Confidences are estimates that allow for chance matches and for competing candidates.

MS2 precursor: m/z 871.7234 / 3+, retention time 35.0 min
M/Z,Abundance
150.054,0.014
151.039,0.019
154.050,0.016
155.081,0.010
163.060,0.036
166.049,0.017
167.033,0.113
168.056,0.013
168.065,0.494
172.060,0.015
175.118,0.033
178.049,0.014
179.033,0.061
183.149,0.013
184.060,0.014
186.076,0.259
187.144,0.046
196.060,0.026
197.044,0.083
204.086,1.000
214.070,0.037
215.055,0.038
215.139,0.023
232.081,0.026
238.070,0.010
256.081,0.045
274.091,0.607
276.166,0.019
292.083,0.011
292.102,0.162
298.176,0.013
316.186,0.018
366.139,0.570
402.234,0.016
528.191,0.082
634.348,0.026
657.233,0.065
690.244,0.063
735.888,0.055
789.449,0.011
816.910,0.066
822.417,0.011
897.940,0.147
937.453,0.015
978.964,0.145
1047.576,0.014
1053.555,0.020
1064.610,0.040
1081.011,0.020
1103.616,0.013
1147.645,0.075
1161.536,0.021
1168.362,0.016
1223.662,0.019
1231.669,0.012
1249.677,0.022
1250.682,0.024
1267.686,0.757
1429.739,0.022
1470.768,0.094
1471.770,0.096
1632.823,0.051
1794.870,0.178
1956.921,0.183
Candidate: TLTLFN(+1548.54)VTR
Reliability: good
Calculated monoisotopic mass: 2612.1474 Da
Precursor mass error: +0.4 ppm
Backbone bonds with an ion: 4 of 8
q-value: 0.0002
Precursor neutral mass: 2612.148 Da
Fragment matches: HexNAc-2H2O oxonium 168.065, y1 175.118, HexNAc-H2O oxonium 186.076, a2 187.144, HexNAc oxonium 204.086, b2 215.139, NeuAc-H2O oxonium 274.091, y2 276.166, NeuAc oxonium 292.102, b3-H2O 298.176, b3 316.186, HexHexNAc oxonium 366.139, Hex2HexNAc oxonium 528.191, Y1++ 634.348, HexHexNAcNeuAc oxonium 657.233, Y2++ 735.888, b7 789.449, Y3++ 816.910, Y4++ 897.940, Y5++ 978.964, Y0 1064.610, Y1 1267.686, Y2 1470.768, Y2 iso1 1471.770, Y3 1632.823, Y4 1794.870, Y5 1956.921

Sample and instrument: Enzyme used for proteolysis: trypsin. The peptide ions were fragmented by HCD.